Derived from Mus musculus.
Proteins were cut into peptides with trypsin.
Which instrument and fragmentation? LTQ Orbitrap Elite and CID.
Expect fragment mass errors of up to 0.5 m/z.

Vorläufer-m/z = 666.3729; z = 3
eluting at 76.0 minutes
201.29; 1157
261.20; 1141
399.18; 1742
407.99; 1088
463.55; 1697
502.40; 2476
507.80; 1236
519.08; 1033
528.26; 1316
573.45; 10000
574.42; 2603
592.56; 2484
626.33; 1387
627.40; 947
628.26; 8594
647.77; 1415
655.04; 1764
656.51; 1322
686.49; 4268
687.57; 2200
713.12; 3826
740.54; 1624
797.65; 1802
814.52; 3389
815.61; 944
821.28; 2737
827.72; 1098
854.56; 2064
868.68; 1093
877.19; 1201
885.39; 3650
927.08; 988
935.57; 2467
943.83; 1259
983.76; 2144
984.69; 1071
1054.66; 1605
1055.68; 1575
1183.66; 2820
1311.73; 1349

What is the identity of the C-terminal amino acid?
The residue is lysine (K).

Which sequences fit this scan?
DLQLRLDEAEQLALKGGK
Confidence: 99%

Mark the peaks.
y3 (261.20) | y8++ (407.99) | y9-H2O++ (463.55) | y5 (502.40) | y10++ (507.80) | b9-H2O++ (519.08) | b9++ (528.26) | y6 (573.45) | y6 iso1 (574.42) | b10++ (592.56) | b5 (626.33) | y17+++ (628.26) | b11++ (656.51) | y7 (686.49) | y7 iso1 (687.57) | b12++ (713.12) | y8-NH3 (797.65) | y8 (814.52) | y8 iso1 (815.61) | y15++ (821.28) | b7 (854.56) | y16++ (885.39) | b9 (1054.66) | b10 (1183.66) | b11 (1311.73)

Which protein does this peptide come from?
Myosin-2 (Myh2, G3UW82), residues 1799 to 1816.

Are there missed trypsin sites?
The sequence shows 2: after R5 and K15.

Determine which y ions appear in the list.
y3, y5, y6, y7, y8, y10, y15, y16 and y17.